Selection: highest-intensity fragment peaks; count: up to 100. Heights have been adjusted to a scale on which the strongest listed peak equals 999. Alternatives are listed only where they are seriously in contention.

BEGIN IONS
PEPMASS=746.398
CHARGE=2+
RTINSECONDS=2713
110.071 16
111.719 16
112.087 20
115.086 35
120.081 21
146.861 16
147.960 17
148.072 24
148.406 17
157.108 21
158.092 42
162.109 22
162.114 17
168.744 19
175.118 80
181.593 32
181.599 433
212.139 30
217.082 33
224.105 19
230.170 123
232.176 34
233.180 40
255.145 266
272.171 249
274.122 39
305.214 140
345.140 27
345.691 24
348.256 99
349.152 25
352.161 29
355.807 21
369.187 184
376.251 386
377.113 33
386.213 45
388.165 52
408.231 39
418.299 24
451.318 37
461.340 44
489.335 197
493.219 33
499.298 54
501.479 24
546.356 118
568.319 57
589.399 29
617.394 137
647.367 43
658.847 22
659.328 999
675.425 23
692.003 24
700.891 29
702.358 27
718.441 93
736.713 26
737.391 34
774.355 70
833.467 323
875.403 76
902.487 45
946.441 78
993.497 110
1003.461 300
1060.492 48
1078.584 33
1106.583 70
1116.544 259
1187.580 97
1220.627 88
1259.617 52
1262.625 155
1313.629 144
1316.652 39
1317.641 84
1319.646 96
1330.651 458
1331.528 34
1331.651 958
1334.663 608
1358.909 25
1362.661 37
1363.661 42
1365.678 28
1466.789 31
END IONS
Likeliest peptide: [TMTpro]-ALGATDC[Carbamidomethyl]LNPR
Probability correct: 99%
Cleavages seen: 10 of 10
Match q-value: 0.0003
Taxon: Mus musculus
Residues the ladder does not order: none
Peaks accounted for:
175.118  y1
272.171  y2
386.213  y3
499.298  y4
659.328  y5
774.355  y6
875.403  y7
946.441  y8
1003.461  y9
1116.544  y10
376.251  b1
489.335  b2
546.356  b3
617.394  b4
718.441  b5
833.467  b6
993.497  b7
1106.583  b8
1220.627  b9
157.108  y1-H2O
158.092  y1-NH3
255.145  y2-NH3
369.187  y3-NH3
348.256  a1
461.340  a2
589.399  a4
1078.584  a8
737.391  precursor-H2O^2
217.082  TD internal
274.122  C[Carbamidomethyl]L internal
345.140  GATD internal
377.113  TDC[Carbamidomethyl] internal
388.165  C[Carbamidomethyl]LN internal
112.087  immonium R-NH3
305.214  whole tag

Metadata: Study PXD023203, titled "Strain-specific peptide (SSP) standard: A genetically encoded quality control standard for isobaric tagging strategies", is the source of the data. Taxon: Mus musculus. Protease for the digest: trypsin. Precursors were fragmented using HCD; instrument: Orbitrap Eclipse.